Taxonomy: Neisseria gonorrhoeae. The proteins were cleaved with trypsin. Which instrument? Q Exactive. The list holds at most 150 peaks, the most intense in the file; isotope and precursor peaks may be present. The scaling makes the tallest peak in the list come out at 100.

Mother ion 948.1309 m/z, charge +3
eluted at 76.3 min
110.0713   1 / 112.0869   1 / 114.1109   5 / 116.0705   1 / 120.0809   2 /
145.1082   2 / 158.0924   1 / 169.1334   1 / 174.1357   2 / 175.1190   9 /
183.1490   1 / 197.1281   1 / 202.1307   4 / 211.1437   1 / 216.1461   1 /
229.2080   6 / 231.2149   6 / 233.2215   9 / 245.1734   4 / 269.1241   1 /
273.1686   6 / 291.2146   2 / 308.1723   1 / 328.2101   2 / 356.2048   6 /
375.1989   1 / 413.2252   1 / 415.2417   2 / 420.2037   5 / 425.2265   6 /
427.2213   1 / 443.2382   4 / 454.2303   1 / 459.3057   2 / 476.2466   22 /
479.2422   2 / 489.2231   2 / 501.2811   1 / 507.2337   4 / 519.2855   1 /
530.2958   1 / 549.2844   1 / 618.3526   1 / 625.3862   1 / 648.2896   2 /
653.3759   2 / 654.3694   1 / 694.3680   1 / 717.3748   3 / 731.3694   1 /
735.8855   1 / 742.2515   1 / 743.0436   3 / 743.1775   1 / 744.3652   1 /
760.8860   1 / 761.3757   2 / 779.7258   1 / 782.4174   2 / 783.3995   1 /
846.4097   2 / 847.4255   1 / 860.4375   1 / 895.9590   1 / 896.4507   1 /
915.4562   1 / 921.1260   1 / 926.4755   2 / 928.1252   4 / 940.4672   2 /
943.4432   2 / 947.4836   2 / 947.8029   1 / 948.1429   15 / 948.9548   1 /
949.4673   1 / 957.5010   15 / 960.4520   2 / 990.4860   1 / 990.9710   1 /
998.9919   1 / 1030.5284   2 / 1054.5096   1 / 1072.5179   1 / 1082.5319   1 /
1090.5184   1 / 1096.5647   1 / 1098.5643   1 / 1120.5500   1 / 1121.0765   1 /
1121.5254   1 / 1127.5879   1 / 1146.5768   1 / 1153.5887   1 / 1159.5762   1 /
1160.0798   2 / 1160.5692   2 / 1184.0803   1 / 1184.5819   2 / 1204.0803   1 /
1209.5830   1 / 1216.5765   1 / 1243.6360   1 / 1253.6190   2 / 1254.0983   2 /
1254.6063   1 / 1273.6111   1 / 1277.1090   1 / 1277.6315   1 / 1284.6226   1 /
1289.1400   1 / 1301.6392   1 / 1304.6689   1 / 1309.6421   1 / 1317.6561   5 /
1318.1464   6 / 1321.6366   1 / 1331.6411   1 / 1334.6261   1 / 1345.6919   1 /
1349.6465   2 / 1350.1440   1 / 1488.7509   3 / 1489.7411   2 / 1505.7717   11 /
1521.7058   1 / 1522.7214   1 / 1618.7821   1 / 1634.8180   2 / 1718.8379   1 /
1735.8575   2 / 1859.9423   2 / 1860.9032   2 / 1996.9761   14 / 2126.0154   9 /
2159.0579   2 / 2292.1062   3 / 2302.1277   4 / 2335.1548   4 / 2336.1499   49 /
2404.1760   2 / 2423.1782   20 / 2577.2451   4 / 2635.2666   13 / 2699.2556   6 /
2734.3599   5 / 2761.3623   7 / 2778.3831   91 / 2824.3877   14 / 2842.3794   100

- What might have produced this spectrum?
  {"(+144.10)-GAM(+15.99)SPLENFTEGSTFRPVIGDTAER": 0.99}

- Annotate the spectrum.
  2842.3794 (parent), 2336.1499 (y(21)), 476.2466 (y(4)), 2423.1782 (y(22)), 957.5010 (y(9)), 1996.9761 (y(18)), 1505.7717 (y(14)), 2126.0154 (y(19)), 175.1190 (y(1)), 356.2048 (b(3)-CH4SO), 273.1686 (b(2)), 114.1109 (tag reporter), 420.2037 (b(3)), 202.1307 (b(1)), 507.2337 (b(4)), 2577.2451 (y(24)-CH4SO), 443.2382 (b(4)-CH4SO), 245.1734 (a(2)), 717.3748 (b(6)), 1488.7509 (y(14)-NH3), 174.1357 (a(1)), 1735.8575 (y(16)), 943.4432 (b(16)^2), 479.2422 (a(4)), 489.2231 (b(4)-H2O), 761.3757 (y(7)), 145.1082 (whole tag), 120.0809 (immonium F), 648.2896 (y(6)), 1160.0798 (y(21)-NH3^2), 960.4520 (b(8)), 1634.8180 (y(15)), 782.4174 (b(7)-CH4SO), 846.4097 (b(7)), 940.4672 (y(9)-NH3), 653.3759 (b(6)-CH4SO), 2404.1760 (b(22)-CH4SO), 1273.6111 (b(11)-CH4SO), 454.2303 (internal PLEN), 1096.5647 (y(10)-NH3), 1243.6360 (y(11)-NH3), 158.0924 (y(1)-NH3), 1054.5096 (y(19)-H2O^2), 1159.5762 (y(21)-H2O^2), 860.4375 (y(8)), 1718.8379 (y(16)-NH3), 1277.1090 (y(23)-NH3^2), 998.9919 (y(18)^2), 1184.0803 (b(21)^2), 1334.6261 (b(24)^2), 112.0869 (immonium R-NH3), 375.1989 (y(3)), 990.4860 (y(18)-NH3^2), 427.2213 (internal SPLE)

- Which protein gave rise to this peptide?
  2-oxoglutarate dehydrogenase E1 component (sucA, A0AB74ERB0), residues 821 to 845; it is shared, with other genes numbering 1.

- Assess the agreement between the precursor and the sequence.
  Expected m/z 948.1314; deviation -0.6 ppm.

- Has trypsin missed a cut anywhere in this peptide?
  Missed sites: 0.

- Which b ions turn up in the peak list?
  b1, b2, b3, b4, b6, b7, b8, b16, b21 and b24.